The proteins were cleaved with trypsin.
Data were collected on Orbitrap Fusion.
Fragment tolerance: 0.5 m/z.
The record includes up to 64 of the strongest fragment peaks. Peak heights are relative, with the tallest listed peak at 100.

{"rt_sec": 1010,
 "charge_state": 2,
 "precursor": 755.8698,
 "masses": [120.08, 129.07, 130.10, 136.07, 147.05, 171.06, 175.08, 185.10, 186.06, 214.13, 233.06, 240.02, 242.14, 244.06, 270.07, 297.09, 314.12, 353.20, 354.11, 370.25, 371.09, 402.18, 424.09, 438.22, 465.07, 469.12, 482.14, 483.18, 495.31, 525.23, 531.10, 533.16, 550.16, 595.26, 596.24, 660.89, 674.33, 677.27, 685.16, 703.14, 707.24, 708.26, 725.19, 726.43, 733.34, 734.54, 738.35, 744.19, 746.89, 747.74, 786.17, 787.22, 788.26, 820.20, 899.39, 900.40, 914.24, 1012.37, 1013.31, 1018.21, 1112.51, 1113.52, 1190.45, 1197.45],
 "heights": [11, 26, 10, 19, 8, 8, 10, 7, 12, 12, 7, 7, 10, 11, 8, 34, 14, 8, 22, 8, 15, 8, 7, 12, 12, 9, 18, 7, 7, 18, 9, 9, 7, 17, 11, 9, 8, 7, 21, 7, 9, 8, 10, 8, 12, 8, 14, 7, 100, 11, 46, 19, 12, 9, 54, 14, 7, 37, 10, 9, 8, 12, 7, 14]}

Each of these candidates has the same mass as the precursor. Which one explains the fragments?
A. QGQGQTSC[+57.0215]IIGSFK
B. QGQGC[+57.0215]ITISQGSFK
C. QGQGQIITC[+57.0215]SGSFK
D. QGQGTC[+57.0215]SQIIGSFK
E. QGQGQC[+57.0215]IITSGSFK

Chosen: C (QGQGQIITC[+57.0215]SGSFK).

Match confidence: high, 99%
Fragment matches: 746.89 = precursor-18^2, 899.39 = y8, 786.17 = y7, 1012.37 = y9, 297.09 = b3-17, 129.07 = y1-18, 354.11 = b4-17, 685.16 = y6, 787.22 = y7+i, 482.14 = b5-17, 525.23 = y5, 595.26 = b6-17, 371.09 = b4, 900.40 = y8+i, 1197.45 = y11, 314.12 = b3, 1113.52 = b11-17, 186.06 = b2, 438.22 = y4, 120.08 = immonium F, 1013.31 = y9+i, 707.24 = b7-18, 147.05 = y1, 353.20 = b4-18, 1112.51 = b11-18, 483.18 = b5-17+i